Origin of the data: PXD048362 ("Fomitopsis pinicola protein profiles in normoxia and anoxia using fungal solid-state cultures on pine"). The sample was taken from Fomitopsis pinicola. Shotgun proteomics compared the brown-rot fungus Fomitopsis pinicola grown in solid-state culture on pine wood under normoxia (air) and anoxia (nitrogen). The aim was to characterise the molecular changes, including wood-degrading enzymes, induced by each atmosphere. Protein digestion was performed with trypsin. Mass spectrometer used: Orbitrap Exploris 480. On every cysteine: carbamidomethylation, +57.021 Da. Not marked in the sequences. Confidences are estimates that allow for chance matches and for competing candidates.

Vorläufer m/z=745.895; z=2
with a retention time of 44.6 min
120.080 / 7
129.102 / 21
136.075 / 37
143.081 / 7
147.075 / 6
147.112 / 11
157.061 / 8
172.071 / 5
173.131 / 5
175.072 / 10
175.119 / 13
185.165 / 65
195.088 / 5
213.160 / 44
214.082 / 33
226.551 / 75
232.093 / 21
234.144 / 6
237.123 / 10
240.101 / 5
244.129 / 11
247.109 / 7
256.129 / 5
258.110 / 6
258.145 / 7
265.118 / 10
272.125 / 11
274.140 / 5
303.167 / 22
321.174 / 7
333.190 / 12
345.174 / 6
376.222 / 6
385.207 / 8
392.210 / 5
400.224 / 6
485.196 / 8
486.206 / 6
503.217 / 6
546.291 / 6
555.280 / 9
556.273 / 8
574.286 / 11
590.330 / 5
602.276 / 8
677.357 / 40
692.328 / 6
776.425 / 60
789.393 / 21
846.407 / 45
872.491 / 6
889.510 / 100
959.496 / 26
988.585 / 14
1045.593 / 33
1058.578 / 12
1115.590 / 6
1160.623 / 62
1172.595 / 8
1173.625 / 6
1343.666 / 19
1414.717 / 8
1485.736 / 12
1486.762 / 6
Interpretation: SSGVDGVIVSNTTVR (prob. 99%)
Theoretical neutral mass: 1489.7736 Da
Matched intensity: 44%
Observed mass: 1489.775 Da
Residues the ladder does not order: N11-V14
Marked peaks: 889.510 (y8) | 1160.623 (y11) | 776.425 (y7) | 677.357 (y6) | 214.082 (b3-H2O) | 1045.593 (y10) | 232.093 (b3) | 988.585 (y9) | 175.119 (y1) | 574.286 (a7) | 272.125 (internal-GVD) | 244.129 (internal-SGV) | 175.072 (b2) | 602.276 (b7) | 485.196 (b6-H2O) | 385.207 (internal-DGVI) | 157.061 (b2-H2O) | 872.491 (y8-NH3) | 503.217 (b6) | 147.075 (a2) | 590.330 (y5)
Likely also present: VIYTSSVAAGNGGVIGPHYASSK, charge 3, m/z 745.72; its peaks: 147.112 (y1) | 213.160 (b2) | 234.144 (y2) | 321.174 (y3) | 376.222 (b3) | 555.280 (y5) | 789.393 (y7) | 846.407 (y8) | 959.496 (y9) | 1115.590 (y11) | 1343.666 (y14) | 1485.736 (y16)